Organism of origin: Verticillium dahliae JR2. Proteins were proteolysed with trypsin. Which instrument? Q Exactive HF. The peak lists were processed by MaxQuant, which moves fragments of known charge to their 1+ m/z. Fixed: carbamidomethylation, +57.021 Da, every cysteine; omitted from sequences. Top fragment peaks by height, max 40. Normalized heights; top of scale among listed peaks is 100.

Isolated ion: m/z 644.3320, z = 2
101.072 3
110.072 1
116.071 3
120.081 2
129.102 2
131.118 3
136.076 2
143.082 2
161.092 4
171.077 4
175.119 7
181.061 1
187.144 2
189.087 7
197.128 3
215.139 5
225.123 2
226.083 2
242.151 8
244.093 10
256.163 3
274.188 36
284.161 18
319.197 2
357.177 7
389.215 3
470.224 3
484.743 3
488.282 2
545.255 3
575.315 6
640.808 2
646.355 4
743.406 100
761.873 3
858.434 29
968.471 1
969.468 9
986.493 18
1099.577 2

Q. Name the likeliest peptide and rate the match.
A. STIQDPASVDVR (99%)

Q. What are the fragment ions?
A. 101.072 is immonium Q, 161.092 is a2, 171.077 is b2-H2O, 175.119 is y1, 187.144 is internal-TI-CO, 189.087 is b2, 197.128 is internal-TI-H2O, 215.139 is internal-TI, 242.151 is internal-IQ, 244.093 is internal-QD, 274.188 is y2, 284.161 is b3-H2O, 357.177 is internal-IQD, 389.215 is y3, 470.224 is internal-PASVD, 484.743 is y9-H2O(2+), 488.282 is y4, 545.255 is b5, 575.315 is y5, 646.355 is y6, 743.406 is y7, 858.434 is y8, 969.468 is y9-NH3, 986.493 is y9, 1099.577 is y10

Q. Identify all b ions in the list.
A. b2 and b5.

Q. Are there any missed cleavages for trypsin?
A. Missed cleavages: none.

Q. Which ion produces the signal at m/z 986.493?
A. Peak m/z 986.493 -> y9: the last 9 residues (QDPASVDVR), charge 1+.